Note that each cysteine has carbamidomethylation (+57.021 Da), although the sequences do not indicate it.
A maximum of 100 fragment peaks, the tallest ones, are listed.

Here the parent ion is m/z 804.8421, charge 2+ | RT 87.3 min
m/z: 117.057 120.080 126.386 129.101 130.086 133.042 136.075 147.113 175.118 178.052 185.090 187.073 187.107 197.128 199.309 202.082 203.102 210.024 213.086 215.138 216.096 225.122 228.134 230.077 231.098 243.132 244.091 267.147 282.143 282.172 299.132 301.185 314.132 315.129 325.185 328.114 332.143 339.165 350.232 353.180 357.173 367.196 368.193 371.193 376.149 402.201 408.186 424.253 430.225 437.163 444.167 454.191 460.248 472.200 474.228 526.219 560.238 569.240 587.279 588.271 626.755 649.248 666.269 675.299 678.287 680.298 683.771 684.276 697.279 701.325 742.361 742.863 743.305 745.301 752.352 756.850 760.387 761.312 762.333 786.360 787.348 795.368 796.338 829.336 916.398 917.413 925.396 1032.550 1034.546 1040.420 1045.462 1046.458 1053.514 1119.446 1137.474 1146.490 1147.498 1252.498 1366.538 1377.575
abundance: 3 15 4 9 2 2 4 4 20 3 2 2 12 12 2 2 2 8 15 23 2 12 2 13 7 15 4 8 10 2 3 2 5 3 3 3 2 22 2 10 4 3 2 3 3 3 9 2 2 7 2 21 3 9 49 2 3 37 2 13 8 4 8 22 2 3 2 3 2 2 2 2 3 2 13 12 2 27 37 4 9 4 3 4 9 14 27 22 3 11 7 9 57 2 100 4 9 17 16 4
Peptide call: ELNDPDYSSNPSDR, 0.99
Molecular formula: C65H97N19O29 | Calculated mass: 1607.6700 Da | Precursor mass error: -0.2 ppm | Share of listed intensity explained: 56% | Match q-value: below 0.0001 | Residues whose order the peaks leave open: E1-L2, P11-D13
Matched peaks: Y immonium (136.075), y1 (175.118), PS internal (185.090), SN internal (202.082), DP internal (213.086), a2 (215.138), b2-H2O (225.122), LN internal (228.134), ND internal (230.077), b2 (243.132), SNP internal (299.132), DPD internal (328.114), b3-H2O (339.165), b3 (357.173), PDY internal (376.149), b4-H2O (454.191), b4 (472.200), y4 (474.228), y10-H2O++ (560.238), y10++ (569.240), y5 (588.271), y11++ (626.755), b6-H2O (666.269), y6 (675.299), y12++ (683.771), b6 (684.276), y7-NH3 (745.301), y7 (762.333), b7-H2O (829.336), y8 (925.396), y9 (1040.420), y10 (1137.474), y11 (1252.498), y12 (1366.538)

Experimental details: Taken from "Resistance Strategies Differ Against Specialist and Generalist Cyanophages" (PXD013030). Sample details: organism: Synechococcus; treatment: cyanophage infection. Cleaved with trypsin. The instrument was Q Exactive, and the fragmentation method was HCD.